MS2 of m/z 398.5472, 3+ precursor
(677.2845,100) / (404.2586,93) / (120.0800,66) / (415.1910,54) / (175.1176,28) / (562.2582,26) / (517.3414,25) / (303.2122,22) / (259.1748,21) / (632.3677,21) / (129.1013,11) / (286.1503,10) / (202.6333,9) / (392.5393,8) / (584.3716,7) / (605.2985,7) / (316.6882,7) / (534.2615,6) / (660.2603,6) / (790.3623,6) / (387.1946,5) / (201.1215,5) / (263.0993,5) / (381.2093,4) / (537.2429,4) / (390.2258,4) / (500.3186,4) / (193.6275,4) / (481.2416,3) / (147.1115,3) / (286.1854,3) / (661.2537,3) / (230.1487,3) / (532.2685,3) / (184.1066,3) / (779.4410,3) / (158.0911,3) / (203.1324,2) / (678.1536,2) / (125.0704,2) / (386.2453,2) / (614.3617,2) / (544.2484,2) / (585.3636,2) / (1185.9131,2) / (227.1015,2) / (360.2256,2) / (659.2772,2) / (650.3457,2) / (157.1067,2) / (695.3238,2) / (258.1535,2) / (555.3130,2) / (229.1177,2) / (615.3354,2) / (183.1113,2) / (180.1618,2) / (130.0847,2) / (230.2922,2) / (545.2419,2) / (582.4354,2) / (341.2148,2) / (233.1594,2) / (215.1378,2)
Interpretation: REEFDITKR (confidence 99%)
Monoisotopic mass: 1192.6200 Da
Error: -0.2 ppm
Bond coverage: 7 of 8
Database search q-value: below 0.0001
Organism: Caenorhabditis elegans
Observed mass: 1192.620 Da
Order not shown by the fragments: R1-E2
Fragment matches:
(677.2845,100) = b5 / (404.2586,93) = y3 / (120.0800,66) = imm F / (415.1910,54) = b3 / (175.1176,28) = y1 / (562.2582,26) = b4 / (517.3414,25) = y4 / (303.2122,22) = y2 / (259.1748,21) = y4^2 / (632.3677,21) = y5 / (129.1013,11) = unknown / (286.1503,10) = b2 / (202.6333,9) = y3^2 / (392.5393,8) = precursor-H2O^3 / (584.3716,7) = unknown / (605.2985,7) = unknown / (316.6882,7) = y5^2 / (534.2615,6) = a4 / (660.2603,6) = b5-NH3 / (790.3623,6) = b6 / (387.1946,5) = a3 / (201.1215,5) = int(DI-CO) / (263.0993,5) = int(FD) / (381.2093,4) = unknown / (537.2429,4) = unknown / (390.2258,4) = y6^2 / (500.3186,4) = y4-NH3 / (193.6275,4) = y3-H2O^2 / (481.2416,3) = unknown / (147.1115,3) = unknown / (286.1854,3) = y2-NH3 / (661.2537,3) = unknown / (230.1487,3) = int(TK) / (532.2685,3) = unknown / (184.1066,3) = unknown / (779.4410,3) = y6 / (158.0911,3) = y1-NH3 / (203.1324,2) = y3^2 isotope / (678.1536,2) = unknown / (125.0704,2) = unknown / (386.2453,2) = y3-H2O / (614.3617,2) = y5-H2O / (544.2484,2) = b4-H2O / (585.3636,2) = unknown / (1185.9131,2) = unknown / (227.1015,2) = unknown / (360.2256,2) = unknown / (659.2772,2) = b5-H2O / (650.3457,2) = unknown / (157.1067,2) = y1-H2O / (695.3238,2) = unknown / (258.1535,2) = a2 / (555.3130,2) = unknown / (229.1177,2) = int(DI) / (615.3354,2) = unknown / (183.1113,2) = unknown / (180.1618,2) = unknown / (130.0847,2) = unknown / (230.2922,2) = unknown / (545.2419,2) = unknown / (582.4354,2) = unknown / (341.2148,2) = unknown / (233.1594,2) = unknown / (215.1378,2) = int(IT)

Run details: Sample species: Caenorhabditis elegans. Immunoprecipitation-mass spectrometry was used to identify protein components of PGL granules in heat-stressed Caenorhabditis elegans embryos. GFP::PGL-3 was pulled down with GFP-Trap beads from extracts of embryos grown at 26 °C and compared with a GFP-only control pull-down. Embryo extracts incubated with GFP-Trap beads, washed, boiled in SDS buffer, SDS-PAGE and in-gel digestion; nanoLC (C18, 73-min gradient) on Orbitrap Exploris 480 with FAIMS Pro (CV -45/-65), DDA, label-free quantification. Experimental condition: material: embryos; treatment: heat stress (26 °C); extract: GFP-Trap immunoprecipitation. Protein digestion was performed with trypsin. The instrument was Orbitrap Exploris 480, and the fragmentation method was HCD.